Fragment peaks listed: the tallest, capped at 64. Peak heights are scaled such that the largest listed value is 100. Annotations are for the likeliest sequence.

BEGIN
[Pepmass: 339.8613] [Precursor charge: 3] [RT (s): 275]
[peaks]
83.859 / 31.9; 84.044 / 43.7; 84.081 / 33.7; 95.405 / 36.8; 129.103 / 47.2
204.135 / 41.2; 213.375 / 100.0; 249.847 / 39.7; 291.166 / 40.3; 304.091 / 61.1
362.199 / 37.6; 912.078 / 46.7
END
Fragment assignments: 84.044 imm(Q-NH3), 84.081 imm(K-NH3), 129.103 y1-H2O+, 204.135 y2+, 291.166 y3+, 362.199 y4+
Peptide: KIQQSAASGK - highly likely
Modified residues: none
Formula: C42H76N14O15
Theoretical neutral mass: 1016.5615 Da
Precursor error: +0.6 ppm
Bonds covered: 3 of 9
Residues whose order the peaks leave open: K1-A6, G9-K10

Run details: organism=Maribacter sp. MAR_2009_72. Recorded for this sample: strain: MAR_2009_72 (DSM 29384); material: cells; medium: HaHa_100V with 0.3 g/L casamino acids; treatment: galactose; dose: 2 g/L; time: harvest at OD600 0.25. The protein sample was treated with trypsin for digestion. These are HCD spectra acquired on Q Exactive HF.